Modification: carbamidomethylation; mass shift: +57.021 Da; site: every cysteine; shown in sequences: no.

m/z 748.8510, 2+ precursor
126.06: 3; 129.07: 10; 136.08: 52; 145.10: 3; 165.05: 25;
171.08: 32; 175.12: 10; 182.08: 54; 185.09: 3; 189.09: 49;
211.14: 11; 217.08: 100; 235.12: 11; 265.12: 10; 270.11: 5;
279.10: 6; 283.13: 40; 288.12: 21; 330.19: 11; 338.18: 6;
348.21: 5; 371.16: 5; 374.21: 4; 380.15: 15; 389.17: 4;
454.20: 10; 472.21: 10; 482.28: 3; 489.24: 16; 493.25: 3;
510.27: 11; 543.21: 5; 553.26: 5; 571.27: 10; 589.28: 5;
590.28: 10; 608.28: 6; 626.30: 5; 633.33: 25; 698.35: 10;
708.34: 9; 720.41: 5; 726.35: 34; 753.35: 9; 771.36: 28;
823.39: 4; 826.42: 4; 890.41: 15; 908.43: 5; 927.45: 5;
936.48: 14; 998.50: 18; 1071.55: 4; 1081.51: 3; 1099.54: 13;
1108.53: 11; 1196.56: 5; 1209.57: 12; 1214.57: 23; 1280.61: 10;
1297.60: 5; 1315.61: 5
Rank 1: TDATTVHPLYDTY 0.99
Mods: none
Elemental formula: C67H97N15O24
Precursor mass error: +2.9 ppm
Share of listed intensity explained: 77%
Cleavages seen: 10 of 12
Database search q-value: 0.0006
Order not fixed by the main ion series: T1-D2, T5-V6
Peaks accounted for: 182.08: y1 | 283.13: y2 | 771.36: y6 | 908.43: y7 | 1108.53: y9 | 1209.57: y10 | 1280.61: y11 | 217.08: b2 | 288.12: b3 | 389.17: b4 | 589.28: b6 | 726.35: b7 | 823.39: b8 | 936.48: b9 | 1099.54: b10 | 1214.57: b11 | 1315.61: b12 | 265.12: y2-H2O | 380.15: y3-H2O | 543.21: y4-H2O | 753.35: y6-H2O | 890.41: y7-H2O | 270.11: b3-H2O | 371.16: b4-H2O | 472.21: b5-H2O | 571.27: b6-H2O | 708.34: b7-H2O | 1081.51: b10-H2O | 1196.56: b11-H2O | 1297.60: b12-H2O | 189.09: a2 | 698.35: a7 | 1071.55: a10 | 211.14: PL internal | 235.12: HP internal | 279.10: YD internal | 338.18: TVH internal | 348.21: HPL internal | 374.21: PLY internal | 489.24: PLYD internal | 590.28: PLYDT internal | 136.08: immonium Y

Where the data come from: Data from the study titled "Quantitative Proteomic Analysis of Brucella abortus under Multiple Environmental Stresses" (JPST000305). Species sampled: Brucella abortus. Digestion of the proteins employed trypsin. The instrument was Q Exactive.